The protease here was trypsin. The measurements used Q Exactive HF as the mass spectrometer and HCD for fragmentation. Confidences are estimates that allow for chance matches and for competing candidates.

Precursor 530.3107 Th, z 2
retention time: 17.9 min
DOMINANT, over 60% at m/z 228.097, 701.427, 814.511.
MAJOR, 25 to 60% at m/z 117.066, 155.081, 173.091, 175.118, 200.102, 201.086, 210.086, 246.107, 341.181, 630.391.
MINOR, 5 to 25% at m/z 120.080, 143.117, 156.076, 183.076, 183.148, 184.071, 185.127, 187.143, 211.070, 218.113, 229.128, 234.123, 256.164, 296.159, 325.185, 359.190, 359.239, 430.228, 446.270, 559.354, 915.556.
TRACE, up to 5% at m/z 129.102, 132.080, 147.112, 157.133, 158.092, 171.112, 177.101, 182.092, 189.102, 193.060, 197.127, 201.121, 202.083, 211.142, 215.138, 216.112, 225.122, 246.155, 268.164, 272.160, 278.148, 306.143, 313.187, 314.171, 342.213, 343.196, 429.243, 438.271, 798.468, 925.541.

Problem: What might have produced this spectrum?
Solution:
* [Carbamidomethyl]-STLAALSLAR - high

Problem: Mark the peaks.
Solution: a1 at 117.066, internal-LA-CO at 157.133, y1-NH3 at 158.092, y1 at 175.118, internal-LA at 185.127, internal-TL-CO at 187.143, internal-TL-H2O at 197.127, internal-LS at 201.121, internal-TL at 215.138, a2 at 218.113, b2-H2O at 228.097, y2-NH3 at 229.128, b2 at 246.107, y2 at 246.155, internal-LAA at 256.164, internal-ALS at 272.160, b3-H2O at 341.181, y3-NH3 at 342.213, internal-AALS at 343.196, b3 at 359.190, y3 at 359.239, y4-NH3 at 429.243, b4 at 430.228, y4 at 446.270, y5 at 559.354, y6 at 630.391, y7 at 701.427, y8 at 814.511, y9 at 915.556

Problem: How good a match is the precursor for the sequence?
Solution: Error -1.5 ppm vs. calculated m/z 530.3115.

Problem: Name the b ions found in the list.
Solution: b2, b3 and b4.

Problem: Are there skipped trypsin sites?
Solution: No.